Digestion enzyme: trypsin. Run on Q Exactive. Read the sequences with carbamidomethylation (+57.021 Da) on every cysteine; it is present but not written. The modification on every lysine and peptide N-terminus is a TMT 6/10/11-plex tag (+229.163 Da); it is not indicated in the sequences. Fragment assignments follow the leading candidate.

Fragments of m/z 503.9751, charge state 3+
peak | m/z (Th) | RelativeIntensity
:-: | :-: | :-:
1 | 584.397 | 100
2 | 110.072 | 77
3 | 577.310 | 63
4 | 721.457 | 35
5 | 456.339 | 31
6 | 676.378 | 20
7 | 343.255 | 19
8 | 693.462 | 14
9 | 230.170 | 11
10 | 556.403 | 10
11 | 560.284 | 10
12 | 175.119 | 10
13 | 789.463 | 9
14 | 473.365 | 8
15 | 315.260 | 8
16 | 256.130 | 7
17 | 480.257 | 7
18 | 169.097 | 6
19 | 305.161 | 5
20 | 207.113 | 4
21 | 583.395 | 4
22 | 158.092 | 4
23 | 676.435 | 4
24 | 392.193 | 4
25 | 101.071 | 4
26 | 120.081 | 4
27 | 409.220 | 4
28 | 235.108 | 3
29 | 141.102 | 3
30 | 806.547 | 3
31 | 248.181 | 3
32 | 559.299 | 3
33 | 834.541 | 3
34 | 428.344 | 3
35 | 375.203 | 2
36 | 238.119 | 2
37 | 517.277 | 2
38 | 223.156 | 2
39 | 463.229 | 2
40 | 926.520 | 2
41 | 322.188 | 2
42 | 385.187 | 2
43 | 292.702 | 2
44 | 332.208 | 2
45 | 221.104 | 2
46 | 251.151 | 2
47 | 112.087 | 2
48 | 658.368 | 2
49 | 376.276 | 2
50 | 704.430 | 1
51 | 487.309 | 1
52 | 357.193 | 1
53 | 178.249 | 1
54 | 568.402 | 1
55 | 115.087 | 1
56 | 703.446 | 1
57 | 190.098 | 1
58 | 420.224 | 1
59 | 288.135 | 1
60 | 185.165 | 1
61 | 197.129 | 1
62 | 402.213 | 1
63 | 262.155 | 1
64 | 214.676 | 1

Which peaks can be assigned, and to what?
175.119 is y1 +R, 322.188 is y2 +F, 409.220 is y3 +S, 480.257 is y4 +A, 577.310 is y5 +P, 676.378 is y6 +V, 789.463 is y7 +L, 926.520 is y8 +H, 343.255 is b1 +I, 456.339 is b2 +I, 584.397 is b3 +Q, 721.457 is b4 +H, 834.541 is b5 +L, 158.092 is y1-NH3, 305.161 is y2-NH3, 392.193 is y3-NH3, 463.229 is y4-NH3, 559.299 is y5-H2O, 560.284 is y5-NH3, 658.368 is y6-H2O, 703.446 is b4-H2O, 704.430 is b4-NH3, 315.260 is a1, 428.344 is a2, 556.403 is a3, 693.462 is a4, 806.547 is a5, 141.102 is PA-CO internal, 169.097 is PA internal, 197.129 is VP internal, 207.113 is SF-CO internal, 223.156 is HL-CO internal, 235.108 is SF internal, 238.119 is PAS-H2O internal, 251.151 is HL internal, 256.130 is PAS internal, 101.071 is Imm-Q, 110.072 is Imm-H, 112.087 is Imm-R-NH3, 120.081 is Imm-F, 230.170 is whole tag

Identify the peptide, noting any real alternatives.
IIQHLVPASFR
Posterior probability: 99%

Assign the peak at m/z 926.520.
The peak at m/z 926.520 is assigned to y8, which represents the last 8 residues (HLVPASFR), charge 1+.

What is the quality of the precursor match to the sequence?
The calculated m/z is 503.9750, so the error is +0.3 ppm.

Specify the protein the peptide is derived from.
Mini-chromosome maintenance complex-binding protein (MCMBP, Q9BTE3), residues 409 to 419.

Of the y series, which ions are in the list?
y1, y2, y3, y4, y5, y6, y7 and y8.